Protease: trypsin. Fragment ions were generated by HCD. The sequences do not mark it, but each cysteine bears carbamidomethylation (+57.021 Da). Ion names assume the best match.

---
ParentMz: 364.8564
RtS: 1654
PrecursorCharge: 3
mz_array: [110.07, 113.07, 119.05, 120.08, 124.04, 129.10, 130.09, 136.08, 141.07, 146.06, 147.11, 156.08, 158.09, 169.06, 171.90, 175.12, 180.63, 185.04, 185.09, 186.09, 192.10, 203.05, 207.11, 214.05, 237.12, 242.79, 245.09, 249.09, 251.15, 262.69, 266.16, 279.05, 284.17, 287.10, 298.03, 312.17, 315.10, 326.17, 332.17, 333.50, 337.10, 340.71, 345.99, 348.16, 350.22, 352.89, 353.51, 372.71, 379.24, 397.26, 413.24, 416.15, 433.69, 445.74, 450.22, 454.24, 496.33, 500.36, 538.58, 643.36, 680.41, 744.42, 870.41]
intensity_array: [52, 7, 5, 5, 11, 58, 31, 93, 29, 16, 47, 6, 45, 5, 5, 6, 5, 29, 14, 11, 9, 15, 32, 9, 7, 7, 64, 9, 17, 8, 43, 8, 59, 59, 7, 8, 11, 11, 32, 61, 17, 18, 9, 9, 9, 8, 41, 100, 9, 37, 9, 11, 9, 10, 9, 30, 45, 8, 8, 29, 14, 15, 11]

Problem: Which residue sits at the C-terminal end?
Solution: Lysine (K).

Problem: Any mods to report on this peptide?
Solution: Yes: oxidation on M5.

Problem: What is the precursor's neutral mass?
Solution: The neutral mass is 1091.547 Da, from (m/z − 1.00728) × 3.

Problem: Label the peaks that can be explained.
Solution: {"110.07": "imm. H", "129.10": "y(1)-H2O", "130.09": "y(1)-NH3", "136.08": "imm. Y", "147.11": "y(1)", "158.09": "a(2)", "169.06": "b(2)-NH3", "186.09": "b(2)", "249.09": "internal TM(+15.99)", "251.15": "internal LH", "266.16": "y(2)-H2O", "284.17": "y(2)", "340.71": "y(6)-CH4SO^2+", "348.16": "internal TM(+15.99)V", "350.22": "internal VLH", "372.71": "y(6)^2+", "397.26": "y(3)", "454.24": "y(7)^2+", "496.33": "y(4)", "643.36": "y(5)", "680.41": "y(6)-CH4SO", "744.42": "y(6)"}

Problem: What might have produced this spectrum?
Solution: NAYTM(+15.99)VLHK
Match probability: 99%

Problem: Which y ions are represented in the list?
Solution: y1, y2, y3, y4, y5, y6 and y7.

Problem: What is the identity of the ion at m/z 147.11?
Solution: What appears at m/z 147.11 is y(1), namely the last residue (K), charge 1+.

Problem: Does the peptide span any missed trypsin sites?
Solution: Zero missed sites.

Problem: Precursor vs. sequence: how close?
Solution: The m/z should be 364.8551 in theory, so the error is +3.7 ppm.